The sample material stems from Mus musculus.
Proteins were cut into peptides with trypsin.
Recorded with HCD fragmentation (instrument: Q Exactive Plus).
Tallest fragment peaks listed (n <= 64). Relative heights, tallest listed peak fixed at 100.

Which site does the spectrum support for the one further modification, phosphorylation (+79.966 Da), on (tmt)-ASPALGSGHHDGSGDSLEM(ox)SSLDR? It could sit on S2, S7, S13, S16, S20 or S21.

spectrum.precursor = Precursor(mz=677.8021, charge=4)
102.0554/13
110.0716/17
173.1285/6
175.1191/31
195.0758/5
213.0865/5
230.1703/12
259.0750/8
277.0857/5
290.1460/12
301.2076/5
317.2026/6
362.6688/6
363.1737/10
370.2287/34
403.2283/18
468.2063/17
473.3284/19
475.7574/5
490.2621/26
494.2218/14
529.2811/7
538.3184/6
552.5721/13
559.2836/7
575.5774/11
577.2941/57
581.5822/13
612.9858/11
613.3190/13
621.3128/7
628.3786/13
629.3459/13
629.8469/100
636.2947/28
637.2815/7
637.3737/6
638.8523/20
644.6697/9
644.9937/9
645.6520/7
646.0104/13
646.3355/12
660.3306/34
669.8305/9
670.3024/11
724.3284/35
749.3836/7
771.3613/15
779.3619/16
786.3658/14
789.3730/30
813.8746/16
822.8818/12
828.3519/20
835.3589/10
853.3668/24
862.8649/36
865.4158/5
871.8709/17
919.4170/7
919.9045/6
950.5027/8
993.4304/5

The site of modification is S2; the peptide is (tmt)-AS(ph)PALGSGHHDGSGDSLEM(ox)SSLDR. Take b(2) at 468.2063, b(4) at 636.2947 and b(5) at 749.3836: this evidence fits S2 and not S7. Placement on S2 fits b(2) at 468.2063, b(4) at 636.2947 and b(11)++ at 670.3024; placement on S13 does not. Ion(s) b(2) at 468.2063, b(4) at 636.2947 and b(15)++ at 828.3519: match for S2, no match for S16.

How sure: confident, 99%
Labelled peaks: E immonium 102.0554; H immonium 110.0716; y(1) 175.1191; whole tag 230.1703; EM(ox)-H2O internal 259.0750; EM(ox) internal 277.0857; y(2) 290.1460; b(1) 301.2076; y(6)++ 362.6688; b(2)-H3PO4 370.2287; y(3) 403.2283; b(2) 468.2063; y(4) 490.2621; b(4)-H3PO4 538.3184; b(15)+++ 552.5721; y(5)-H2O 559.2836; y(5) 577.2941; b(16)+++ 581.5822; b(11)-H3PO4++ 621.3128; b(4) 636.2947; y(6)-CH4SO 660.3306; b(11)++ 670.3024; y(6) 724.3284; b(5) 749.3836; b(15)-H3PO4++ 779.3619; y(7)-CH4SO 789.3730; b(16)-H3PO4++ 822.8818; b(15)++ 828.3519; y(7)-H2O 835.3589; y(7) 853.3668; b(16)-H2O++ 862.8649; b(16)++ 871.8709